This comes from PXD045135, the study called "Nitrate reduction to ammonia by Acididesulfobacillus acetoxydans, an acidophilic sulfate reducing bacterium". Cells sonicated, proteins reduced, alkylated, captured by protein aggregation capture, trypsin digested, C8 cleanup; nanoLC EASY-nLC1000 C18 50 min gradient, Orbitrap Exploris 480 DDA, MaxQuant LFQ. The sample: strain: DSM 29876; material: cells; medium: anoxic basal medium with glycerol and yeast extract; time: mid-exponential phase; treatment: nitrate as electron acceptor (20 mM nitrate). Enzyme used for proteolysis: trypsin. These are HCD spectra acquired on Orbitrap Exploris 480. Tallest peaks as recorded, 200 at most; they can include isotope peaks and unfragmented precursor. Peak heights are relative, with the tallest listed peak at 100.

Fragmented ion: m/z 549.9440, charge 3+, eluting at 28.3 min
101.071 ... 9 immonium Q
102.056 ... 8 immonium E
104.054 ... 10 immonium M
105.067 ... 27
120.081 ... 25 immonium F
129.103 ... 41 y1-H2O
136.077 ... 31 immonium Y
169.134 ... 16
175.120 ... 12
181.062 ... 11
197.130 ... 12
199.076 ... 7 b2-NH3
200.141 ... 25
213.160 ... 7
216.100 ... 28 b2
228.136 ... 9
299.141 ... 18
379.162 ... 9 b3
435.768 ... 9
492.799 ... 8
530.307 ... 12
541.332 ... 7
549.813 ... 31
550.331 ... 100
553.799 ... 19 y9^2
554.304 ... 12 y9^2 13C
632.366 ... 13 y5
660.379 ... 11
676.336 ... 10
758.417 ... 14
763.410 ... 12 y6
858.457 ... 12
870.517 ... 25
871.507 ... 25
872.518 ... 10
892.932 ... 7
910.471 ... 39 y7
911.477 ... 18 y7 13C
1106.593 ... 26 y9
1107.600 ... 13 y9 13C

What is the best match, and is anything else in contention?
1. SQYYPVFMDLKEK (99%)

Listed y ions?
y5, y6, y7 and y9.

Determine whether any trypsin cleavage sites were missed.
Cleavage did not occur after K11; the total is 1.

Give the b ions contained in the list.
b2 and b3.

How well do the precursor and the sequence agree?
Calculated m/z: 549.9411; error: +5.3 ppm.